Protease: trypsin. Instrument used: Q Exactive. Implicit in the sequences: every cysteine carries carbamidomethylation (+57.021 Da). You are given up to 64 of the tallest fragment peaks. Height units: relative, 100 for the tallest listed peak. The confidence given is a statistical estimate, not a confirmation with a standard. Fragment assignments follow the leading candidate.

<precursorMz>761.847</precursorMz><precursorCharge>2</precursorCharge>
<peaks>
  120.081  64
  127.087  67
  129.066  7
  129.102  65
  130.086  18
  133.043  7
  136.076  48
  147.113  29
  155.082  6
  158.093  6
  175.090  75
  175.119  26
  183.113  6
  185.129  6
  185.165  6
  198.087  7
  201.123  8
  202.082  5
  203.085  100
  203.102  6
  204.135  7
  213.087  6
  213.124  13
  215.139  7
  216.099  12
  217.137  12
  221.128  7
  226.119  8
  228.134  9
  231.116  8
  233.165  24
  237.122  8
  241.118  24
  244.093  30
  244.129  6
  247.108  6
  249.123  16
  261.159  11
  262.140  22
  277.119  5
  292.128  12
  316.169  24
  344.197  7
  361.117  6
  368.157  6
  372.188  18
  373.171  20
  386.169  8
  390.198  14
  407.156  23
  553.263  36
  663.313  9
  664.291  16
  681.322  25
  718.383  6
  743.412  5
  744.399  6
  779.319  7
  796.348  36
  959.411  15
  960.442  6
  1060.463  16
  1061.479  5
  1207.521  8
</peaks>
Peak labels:
F immonium: 120.081
y1-H2O: 129.102
y1-NH3: 130.086
Y immonium: 136.076
y1: 147.113
a2: 175.090
b2: 203.085
internal DQ-CO: 216.099
internal FT-CO: 221.128
internal LF-CO: 233.165
internal DQ: 244.093
y2-H2O: 244.129
internal FT: 249.123
internal LF: 261.159
y2: 262.140
internal QY: 292.128
b3: 316.169
y3-H2O: 372.188
y3-NH3: 373.171
y3: 390.198
internal YDQ: 407.156
y4: 553.263
y5-H2O: 663.313
y5-NH3: 664.291
y5: 681.322
y6-NH3: 779.319
y6: 796.348
y7: 959.411
y8: 1060.463
y9: 1207.521
Assignment: AMLFTYDQYQDK - 99%
Mods: none
Calculated monoisotopic mass: 1521.6810 Da
Intensity explained: 71%
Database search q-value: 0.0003
Measured neutral mass: 1521.679 Da
Residues whose order the peaks leave open: A1-M2